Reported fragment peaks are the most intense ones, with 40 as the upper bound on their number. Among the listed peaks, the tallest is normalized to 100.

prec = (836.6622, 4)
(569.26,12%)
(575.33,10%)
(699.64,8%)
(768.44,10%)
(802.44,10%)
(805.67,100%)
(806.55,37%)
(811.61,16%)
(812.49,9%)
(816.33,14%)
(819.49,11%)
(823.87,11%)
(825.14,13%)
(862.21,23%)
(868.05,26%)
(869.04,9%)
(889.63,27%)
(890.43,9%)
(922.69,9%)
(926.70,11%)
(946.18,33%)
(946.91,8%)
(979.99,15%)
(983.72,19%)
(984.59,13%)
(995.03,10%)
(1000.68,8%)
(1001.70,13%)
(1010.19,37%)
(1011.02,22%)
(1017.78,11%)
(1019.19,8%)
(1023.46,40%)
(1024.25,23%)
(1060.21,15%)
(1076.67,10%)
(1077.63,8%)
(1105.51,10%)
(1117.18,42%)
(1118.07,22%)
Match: YIPKETDDTEDADQIPDIPLDKDDILEVK
Reliability: 90%
Modified residues: none
Formula: C146H231N33O56
Observed mass: 3342.620 Da
Residues whose order the peaks leave open: Y1-I2, P3-E10, D13-Q14, P16-D17, I18-K29
Peaks accounted for: 699.64 -> y12^2 | 805.67 -> y14^2 | 862.21 -> y15^2 | 983.72 -> y17^2 | 1019.19 -> y18^2 | 1076.67 -> y19^2 | 1023.46 -> y27^3 | 811.61 -> b14^2 | 868.05 -> b15^2 | 1010.19 -> y18-18^2

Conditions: Species: Magallana gigas. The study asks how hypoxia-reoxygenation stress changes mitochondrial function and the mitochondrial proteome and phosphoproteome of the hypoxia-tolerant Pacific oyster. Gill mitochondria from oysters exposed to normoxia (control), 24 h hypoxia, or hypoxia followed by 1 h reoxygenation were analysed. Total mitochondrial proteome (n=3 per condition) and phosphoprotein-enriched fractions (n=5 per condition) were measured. Proteolytic enzyme: trypsin. Expect fragment mass errors of up to 0.5 m/z.